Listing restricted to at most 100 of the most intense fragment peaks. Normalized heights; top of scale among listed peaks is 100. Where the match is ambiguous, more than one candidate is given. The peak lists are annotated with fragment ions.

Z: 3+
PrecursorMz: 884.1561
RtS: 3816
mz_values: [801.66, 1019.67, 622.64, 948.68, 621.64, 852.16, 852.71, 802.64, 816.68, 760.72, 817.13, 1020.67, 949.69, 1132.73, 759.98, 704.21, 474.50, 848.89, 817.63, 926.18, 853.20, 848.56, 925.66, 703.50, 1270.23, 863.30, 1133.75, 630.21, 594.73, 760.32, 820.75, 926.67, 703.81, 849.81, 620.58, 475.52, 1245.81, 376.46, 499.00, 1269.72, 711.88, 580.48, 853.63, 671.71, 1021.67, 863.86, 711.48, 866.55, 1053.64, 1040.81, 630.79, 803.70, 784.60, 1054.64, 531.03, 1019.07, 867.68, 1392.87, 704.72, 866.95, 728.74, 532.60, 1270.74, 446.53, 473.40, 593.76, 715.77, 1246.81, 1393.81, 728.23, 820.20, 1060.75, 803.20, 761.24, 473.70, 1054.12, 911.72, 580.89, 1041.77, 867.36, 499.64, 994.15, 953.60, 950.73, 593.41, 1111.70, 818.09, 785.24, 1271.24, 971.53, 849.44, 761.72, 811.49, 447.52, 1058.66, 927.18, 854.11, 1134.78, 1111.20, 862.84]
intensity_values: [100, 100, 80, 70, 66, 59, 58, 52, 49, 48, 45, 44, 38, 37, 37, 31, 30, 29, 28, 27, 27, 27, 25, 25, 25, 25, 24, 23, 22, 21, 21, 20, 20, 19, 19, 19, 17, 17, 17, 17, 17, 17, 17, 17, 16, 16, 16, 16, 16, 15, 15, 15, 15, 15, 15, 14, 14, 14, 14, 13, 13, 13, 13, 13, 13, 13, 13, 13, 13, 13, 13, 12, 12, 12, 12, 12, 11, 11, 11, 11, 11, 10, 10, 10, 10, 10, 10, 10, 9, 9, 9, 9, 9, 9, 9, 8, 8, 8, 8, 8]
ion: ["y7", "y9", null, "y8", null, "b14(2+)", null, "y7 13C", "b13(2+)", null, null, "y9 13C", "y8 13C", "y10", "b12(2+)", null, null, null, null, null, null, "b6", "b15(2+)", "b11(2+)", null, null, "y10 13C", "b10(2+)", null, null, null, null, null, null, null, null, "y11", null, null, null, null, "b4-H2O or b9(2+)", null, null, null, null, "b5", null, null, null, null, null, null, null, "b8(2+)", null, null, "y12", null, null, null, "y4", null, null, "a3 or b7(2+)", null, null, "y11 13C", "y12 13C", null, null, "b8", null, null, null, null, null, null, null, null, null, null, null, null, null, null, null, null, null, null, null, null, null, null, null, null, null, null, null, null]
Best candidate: (+229.16)-LASPIHPDVVM(+15.99)LIAFPGDILMR, almost certain
Chemical formula: C119[13C]4H201N28[15N]O31S2; Calculated monoisotopic mass: 2649.4589 Da; Backbone bonds with an ion: 10 of 21; Precursor neutral mass: 2649.446 Da; Residues whose order the peaks leave open: L1-I5, P7-D8, P16-D18, I19-R22

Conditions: Material from Mus musculus was analysed. Conditions of this sample: material: cerebral cortex; time: adult; extract: N-glycopeptides (HILIC and multi-lectin enrichment, PNGase F deglycosylated); fraction: 15. Enzyme used for proteolysis: trypsin. Note that the data were acquired on Orbitrap Fusion Lumos with CID fragmentation. Fragments were measured at unit resolution, so match them within 0.5 m/z.